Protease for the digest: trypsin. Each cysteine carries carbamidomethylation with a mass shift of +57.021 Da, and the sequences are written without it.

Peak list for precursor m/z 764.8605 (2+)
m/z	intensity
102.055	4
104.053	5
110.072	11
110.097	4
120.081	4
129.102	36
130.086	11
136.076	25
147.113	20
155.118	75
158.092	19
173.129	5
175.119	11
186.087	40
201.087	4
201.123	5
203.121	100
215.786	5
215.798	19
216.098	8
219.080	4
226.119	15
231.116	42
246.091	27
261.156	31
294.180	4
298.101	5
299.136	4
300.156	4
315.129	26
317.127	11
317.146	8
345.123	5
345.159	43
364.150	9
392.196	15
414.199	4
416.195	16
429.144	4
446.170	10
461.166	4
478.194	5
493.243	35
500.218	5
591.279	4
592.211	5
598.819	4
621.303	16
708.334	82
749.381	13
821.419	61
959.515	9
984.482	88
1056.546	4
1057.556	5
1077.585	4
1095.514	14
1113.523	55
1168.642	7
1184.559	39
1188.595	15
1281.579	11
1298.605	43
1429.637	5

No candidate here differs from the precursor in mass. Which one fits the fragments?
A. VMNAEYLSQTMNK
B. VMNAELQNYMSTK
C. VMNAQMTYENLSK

Selected: A, VMNAEYLSQTMNK.

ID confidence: 99%
Fragment ions: 203.121: a2 | 984.482: y8 | 708.334: y6 | 821.419: y7 | 1113.523: y9 | 1298.605: y11 | 345.159: b3 | 231.116: b2 | 186.087: int(NA) | 1184.559: y10 | 129.102: y1-H2O | 493.243: y4 | 261.156: y2 | 246.091: int(MN) | 315.129: int(NAE) | 136.076: Imm-Y | 147.113: y1 | 158.092: int(NA-CO) | 416.195: b4 | 621.303: y5 | 392.196: y3 | 1095.514: y9-H2O | 130.086: y1-NH3 | 317.127: int(MNA) | 1281.579: y11-NH3 | 446.170: int(MNAE) | 364.150: int(AEY) | 216.098: int(SQ) | 317.146: int(SQT) | 478.194: int(NAEY) | 104.053: Imm-M | 173.129: int(LS-CO) | 1429.637: y12 | 201.123: int(LS) | 299.136: int(SQT-H2O) | 201.087: int(AE) | 102.055: Imm-E